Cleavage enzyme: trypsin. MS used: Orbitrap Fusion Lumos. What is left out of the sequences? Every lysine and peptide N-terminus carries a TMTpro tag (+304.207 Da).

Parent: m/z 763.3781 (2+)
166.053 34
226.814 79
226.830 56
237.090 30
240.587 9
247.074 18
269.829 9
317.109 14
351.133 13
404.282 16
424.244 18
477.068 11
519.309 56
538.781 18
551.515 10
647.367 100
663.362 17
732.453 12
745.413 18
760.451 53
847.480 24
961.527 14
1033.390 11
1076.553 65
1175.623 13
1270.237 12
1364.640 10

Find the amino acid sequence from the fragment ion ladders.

In neutral form, the 2+ precursor at m/z 763.3781 has a mass of 1524.742 Da.

y series, read from the C-terminus, starting from water plus a proton (19.018):
y1 166.053: +147.035 = M(+15.99)
y2 237.090: +71.037 = A
y3 351.133: +114.043 = N
Step from the final y ion to the whole peptide (MH+): 1174.62 = a gap (residues unknown)

b ions in order from the N-terminus, measured from a proton (1.007):
b1 404.282: +403.275 = V with the terminal +304.21
b2 519.309: +115.027 = D
b3 647.367: +128.058 = Q
b4 760.451: +113.084 = L/I
b5 847.480: +87.029 = S
b6 961.527: +114.047 = N
b7 1076.553: +115.026 = D
b8 1175.623: +99.070 = V
Taking water and the last b ion from MH+ leaves 332.12 = a gap (residues unknown)

Peptide: VDQLSNDVNAM[Oxidation] | calculated mass: 1524.741 Da. Telling L from I takes more than these masses.

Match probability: 99%
Annotation:
- y(1), 166.053
- y(2), 237.090
- y(3), 351.133
- b(1), 404.282
- b(2), 519.309
- b(3), 647.367
- b(4), 760.451
- b(5), 847.480
- b(6), 961.527
- b(7), 1076.553
- b(8), 1175.623
- a(4), 732.453
- int. SND, 317.109